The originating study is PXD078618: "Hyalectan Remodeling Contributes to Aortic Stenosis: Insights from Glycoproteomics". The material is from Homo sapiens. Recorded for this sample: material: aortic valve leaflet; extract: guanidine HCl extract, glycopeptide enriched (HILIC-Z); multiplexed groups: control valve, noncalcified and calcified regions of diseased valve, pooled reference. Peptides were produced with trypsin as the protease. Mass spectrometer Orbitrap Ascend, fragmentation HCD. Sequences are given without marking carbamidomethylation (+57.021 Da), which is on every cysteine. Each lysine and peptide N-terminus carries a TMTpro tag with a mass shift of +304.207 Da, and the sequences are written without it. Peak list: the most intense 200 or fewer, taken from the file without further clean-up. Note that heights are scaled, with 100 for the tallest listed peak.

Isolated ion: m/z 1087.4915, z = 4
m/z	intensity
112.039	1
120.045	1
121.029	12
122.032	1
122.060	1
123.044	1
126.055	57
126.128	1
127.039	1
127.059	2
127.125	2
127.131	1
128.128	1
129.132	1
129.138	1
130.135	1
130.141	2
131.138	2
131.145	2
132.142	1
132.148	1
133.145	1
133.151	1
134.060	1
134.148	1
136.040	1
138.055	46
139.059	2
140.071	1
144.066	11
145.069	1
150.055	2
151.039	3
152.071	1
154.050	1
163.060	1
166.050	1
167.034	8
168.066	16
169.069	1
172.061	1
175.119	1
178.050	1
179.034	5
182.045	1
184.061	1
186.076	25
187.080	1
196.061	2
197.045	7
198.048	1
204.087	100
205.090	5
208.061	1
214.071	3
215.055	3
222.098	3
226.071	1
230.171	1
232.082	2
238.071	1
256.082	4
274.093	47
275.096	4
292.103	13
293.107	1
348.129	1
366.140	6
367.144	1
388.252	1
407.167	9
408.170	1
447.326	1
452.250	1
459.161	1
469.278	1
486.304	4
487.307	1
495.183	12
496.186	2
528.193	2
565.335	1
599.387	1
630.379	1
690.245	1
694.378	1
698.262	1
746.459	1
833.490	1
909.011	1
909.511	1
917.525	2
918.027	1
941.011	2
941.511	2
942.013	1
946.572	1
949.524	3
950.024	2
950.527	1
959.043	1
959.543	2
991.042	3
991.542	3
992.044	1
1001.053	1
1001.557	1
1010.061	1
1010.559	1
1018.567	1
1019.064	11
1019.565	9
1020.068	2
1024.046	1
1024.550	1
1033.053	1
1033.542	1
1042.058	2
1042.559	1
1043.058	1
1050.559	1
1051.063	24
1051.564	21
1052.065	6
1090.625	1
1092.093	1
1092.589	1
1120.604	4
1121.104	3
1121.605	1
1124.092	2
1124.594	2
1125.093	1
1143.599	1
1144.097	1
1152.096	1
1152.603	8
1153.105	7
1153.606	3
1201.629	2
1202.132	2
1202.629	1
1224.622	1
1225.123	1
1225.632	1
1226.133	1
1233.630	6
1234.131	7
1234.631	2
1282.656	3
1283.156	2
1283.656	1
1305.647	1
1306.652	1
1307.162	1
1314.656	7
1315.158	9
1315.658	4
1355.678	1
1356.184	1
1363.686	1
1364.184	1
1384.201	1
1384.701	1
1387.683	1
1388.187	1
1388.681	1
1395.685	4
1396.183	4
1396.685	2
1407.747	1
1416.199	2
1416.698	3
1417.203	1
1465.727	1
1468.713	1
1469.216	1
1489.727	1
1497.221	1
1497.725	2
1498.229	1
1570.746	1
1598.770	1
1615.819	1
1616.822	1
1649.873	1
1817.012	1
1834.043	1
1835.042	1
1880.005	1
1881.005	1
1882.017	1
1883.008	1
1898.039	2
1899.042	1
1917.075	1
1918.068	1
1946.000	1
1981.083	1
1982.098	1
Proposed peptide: M[+15.9949]IENGSLSFLPTLR with an N-glycan of about 2449 Da, composition not settled [90%]
Observed mass: 4345.937 Da
Marked peaks:
ion	m/z
HexNAc oxonium	204.09
NeuAc-H2O oxonium	274.09
HexNAc fragment oxonium	138.06
HexNAc-H2O oxonium	186.08
Y1(2+)	1051.06
Y1(2+)+i	1051.56
HexNAc-2H2O oxonium	168.07
NeuAc oxonium	292.10
HexNAc fragment oxonium	144.07
Y4(2+)+i	1315.16
Y4(2+)	1314.66
Y3(2+)+i	1234.13
Y3(2+)	1233.63
Y1(2+)+2i	1052.07
HexHexNAc oxonium	366.14
HexNAc oxonium+i	205.09
Y5(2+)+i	1396.18
Y4(2+)+2i	1315.66
y4	486.30
NeuAc-H2O oxonium+i	275.10
Y5(2+)	1395.69
Y0(2+)	949.52
HexNAc fragment oxonium+i	139.06
Y0(2+)+i	950.02
Y3(2+)+2i	1234.63
Y5(2+)+2i	1396.69
Y0	1898.04
reporter	127.13
Hex2HexNAc oxonium	528.19
reporter	131.14
reporter	131.15
reporter	130.14
Y0+i	1899.04
y1	175.12
y7	833.49
HexNAc-H2O oxonium+i	187.08
reporter	127.13
reporter	126.13
reporter	129.13
b1	452.25
reporter	129.14
HexNAc-2H2O oxonium+i	169.07
reporter	133.15
y5	599.39
reporter	128.13
reporter	132.14
reporter	132.15
NeuAc oxonium+i	293.11
reporter	130.14
reporter	133.15
b7-CH4SO	1001.56
reporter	134.15
HexHexNAc oxonium+i	367.14
y4+i	487.31
Y0(2+)+2i	950.53
HexNAc fragment oxonium+i	145.07
b3-CH4SO	630.38